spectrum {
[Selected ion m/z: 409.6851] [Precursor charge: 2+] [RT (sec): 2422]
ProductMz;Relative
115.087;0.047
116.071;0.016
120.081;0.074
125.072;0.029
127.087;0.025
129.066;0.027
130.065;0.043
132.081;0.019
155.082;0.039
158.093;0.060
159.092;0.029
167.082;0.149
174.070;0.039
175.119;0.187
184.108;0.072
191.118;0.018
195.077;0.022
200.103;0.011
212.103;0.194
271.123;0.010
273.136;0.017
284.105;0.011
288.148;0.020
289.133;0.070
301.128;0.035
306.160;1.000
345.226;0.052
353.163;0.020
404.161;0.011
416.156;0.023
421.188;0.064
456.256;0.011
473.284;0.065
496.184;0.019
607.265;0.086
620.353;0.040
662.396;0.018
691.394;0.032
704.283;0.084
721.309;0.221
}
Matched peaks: 175.12 is y(1)+, 306.16 is y(2)+, 421.19 is y(3)+, 607.27 is y(4)+, 721.31 is y(5)+, 212.10 is b(2)+, 158.09 is y(1)-NH3+, 288.15 is y(2)-H2O+, 289.13 is y(2)-NH3+, 404.16 is y(3)-NH3+, 704.28 is y(5)-NH3+, 195.08 is b(2)-NH3+, 496.18 is b(4)-NH3+, 184.11 is a(2)+, 273.14 is internal-NW-CO, 301.13 is internal-NW, 416.16 is internal-NWD, 159.09 is immonium W
Likeliest peptide: PNWDMR
Confidence: high
PTMs: none
Mass error: +1.9 ppm
Intensity explained: 74%
Source protein: Leucine-rich alpha-2-glycoprotein (LRG1, P02750)
Residues: 286-291
Residues the ladder does not order: none
Further peaks fit a co-eluting peptide: AGAFQGLR, 2+, precursor 410.23. Ions: 129.07 is b(2)+, 200.10 is b(3)+, 345.23 is y(3)+, 473.28 is y(4)+, 620.35 is y(5)+, 691.39 is y(6)+

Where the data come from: The biological source of the sample is Homo sapiens. Fragmentation used: HCD.